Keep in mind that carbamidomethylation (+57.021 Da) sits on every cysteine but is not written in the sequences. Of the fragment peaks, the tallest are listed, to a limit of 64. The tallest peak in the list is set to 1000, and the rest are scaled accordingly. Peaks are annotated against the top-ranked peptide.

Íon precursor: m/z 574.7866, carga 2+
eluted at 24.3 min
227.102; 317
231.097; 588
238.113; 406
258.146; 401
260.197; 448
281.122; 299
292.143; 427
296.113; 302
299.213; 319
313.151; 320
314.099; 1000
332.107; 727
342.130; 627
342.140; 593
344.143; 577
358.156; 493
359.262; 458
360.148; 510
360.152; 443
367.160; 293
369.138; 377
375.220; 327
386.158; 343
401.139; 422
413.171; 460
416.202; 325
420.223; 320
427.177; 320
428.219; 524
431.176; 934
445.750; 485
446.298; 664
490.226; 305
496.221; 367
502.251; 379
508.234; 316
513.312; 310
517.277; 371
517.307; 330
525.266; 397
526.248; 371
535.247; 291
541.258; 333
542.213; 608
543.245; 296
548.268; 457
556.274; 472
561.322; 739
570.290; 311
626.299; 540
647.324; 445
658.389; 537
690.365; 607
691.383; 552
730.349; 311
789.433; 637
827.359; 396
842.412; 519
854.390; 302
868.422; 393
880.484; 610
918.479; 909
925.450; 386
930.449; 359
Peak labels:
| m/z | ion |
|---|---|
| 260.197 | y2 |
| 359.262 | y3 |
| 446.298 | y4 |
| 561.322 | y5 |
| 690.365 | y6 |
| 789.433 | y7 |
| 918.479 | y8 |
| 231.097 | b2 |
| 342.130 | b3-H2O |
Sequence: TEEVEDSVIK, very strong
PTMs: none; Molecular formula: C48H81N11O21; Error: -1.9 ppm; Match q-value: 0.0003; Observed mass: 1147.559 Da; Order taken from the database: T1-E2, I9-K10

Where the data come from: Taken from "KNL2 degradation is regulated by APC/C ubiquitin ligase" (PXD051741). The sample was taken from Arabidopsis thaliana. Recorded for this sample: extract: IgG bead affinity purification, in-gel tryptic digest. Protease: trypsin. Spectra from maXis.